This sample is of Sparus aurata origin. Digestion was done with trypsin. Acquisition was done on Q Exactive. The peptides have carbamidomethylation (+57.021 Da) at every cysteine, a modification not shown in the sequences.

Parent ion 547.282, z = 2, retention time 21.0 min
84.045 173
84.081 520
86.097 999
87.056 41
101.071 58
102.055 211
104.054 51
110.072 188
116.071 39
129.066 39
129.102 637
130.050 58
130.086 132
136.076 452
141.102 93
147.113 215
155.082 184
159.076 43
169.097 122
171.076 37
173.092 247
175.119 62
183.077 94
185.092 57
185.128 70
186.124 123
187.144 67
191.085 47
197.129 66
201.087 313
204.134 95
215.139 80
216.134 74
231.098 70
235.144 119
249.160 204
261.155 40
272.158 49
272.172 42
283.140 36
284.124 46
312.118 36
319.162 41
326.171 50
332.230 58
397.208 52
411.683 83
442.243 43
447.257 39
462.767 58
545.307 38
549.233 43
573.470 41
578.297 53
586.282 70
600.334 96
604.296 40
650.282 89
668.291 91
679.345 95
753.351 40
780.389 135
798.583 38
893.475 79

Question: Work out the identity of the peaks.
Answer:
E-H2O immonium 84.045
K-NH3 immonium 84.081
L/I immonium 86.097
E immonium 102.055
M immonium 104.054
y1-H2O 129.102
y1-NH3 130.086
y1 147.113
a2 173.092
b2-H2O 183.077
b2 201.087
y3 332.230
b4-H2O 397.208
y4 447.257
y5 578.297
y6 679.345
y7 780.389
y8 893.475

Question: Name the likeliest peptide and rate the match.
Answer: {"AEITTMDGKK": "very strong, 98%"}

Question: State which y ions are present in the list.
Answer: y1, y3, y4, y5, y6, y7 and y8.

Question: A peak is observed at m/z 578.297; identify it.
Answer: That's y5 at m/z 578.297, in other words the last 5 residues (MDGKK), charge 1+.